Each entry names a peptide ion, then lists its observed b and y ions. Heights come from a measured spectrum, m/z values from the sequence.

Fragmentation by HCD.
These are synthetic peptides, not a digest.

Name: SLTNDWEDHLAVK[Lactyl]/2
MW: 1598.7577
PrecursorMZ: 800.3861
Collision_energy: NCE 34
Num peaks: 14
110.071 48 imm H
201.123 100 b2
302.171 23 b3
531.241 14 b5
535.269 11 y8++
592.783 13 y9++
649.804 7 y10++
700.328 17 y11++
717.320 6 b6
883.452 61 y7
1069.531 62 y8
1184.558 57 y9
1298.601 36 y10
1399.649 48 y11

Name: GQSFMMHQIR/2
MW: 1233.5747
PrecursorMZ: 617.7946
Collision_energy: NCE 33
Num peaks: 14
175.119 40 y1
186.087 49 b2
273.119 21 b3
288.203 14 y2
342.684 5 y5++
408.204 7 y6++
416.262 15 y3
481.739 17 y7++
525.255 14 y8++
553.320 64 y4
684.361 82 y5
815.401 80 y6
962.470 50 y7
1049.502 100 y8

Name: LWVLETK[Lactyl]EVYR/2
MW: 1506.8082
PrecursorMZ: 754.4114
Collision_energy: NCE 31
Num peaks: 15
175.119 37 y1
300.171 100 b2
338.182 13 y2
399.239 35 b3
434.232 2 y6++
437.251 7 y3
566.293 10 y4
742.413 1 b6
766.409 8 y5
867.457 44 y6
996.500 36 y7
1109.584 58 y8
1208.652 71 y9
1333.704 1 b10
1394.731 2 y10

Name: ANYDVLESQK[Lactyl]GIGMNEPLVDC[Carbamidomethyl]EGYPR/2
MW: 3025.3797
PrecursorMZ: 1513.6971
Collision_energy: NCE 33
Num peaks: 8
175.119 22 y1
186.087 37 b2
272.172 100 y2
464.178 53 b4
492.257 78 y4
563.246 41 b5
621.299 20 y5
676.330 26 b6

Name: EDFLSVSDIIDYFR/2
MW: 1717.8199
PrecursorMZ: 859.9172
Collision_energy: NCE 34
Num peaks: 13
175.119 59 y1
245.077 96 b2
322.187 10 y2
392.145 32 b3
485.251 66 y3
600.278 17 y4
713.362 12 y5
826.446 48 y6
941.473 18 y7
1028.505 99 y8
1127.573 41 y9
1214.605 100 y10
1327.689 24 y11

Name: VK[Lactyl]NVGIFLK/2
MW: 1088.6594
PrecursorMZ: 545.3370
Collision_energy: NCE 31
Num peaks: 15
147.113 54 y1
260.197 32 y2
300.192 60 b2
342.208 2 b6++
407.265 40 y3
414.235 44 b3
472.284 1 b8++
495.803 22 y8++
513.303 17 b4
570.325 19 b5
577.371 29 y5
676.439 24 y6
683.409 9 b6
790.482 100 y7
990.598 26 y8

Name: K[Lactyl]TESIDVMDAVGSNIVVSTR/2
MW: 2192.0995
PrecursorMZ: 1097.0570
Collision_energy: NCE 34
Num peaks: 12
175.119 100 y1
302.171 28 b2
431.214 21 b3
462.267 20 y4
518.246 20 b4
932.516 59 y9
946.475 20 y18++
1102.621 29 y11
1217.648 57 y12
1348.689 72 y13
1447.757 47 y14
1562.784 63 y15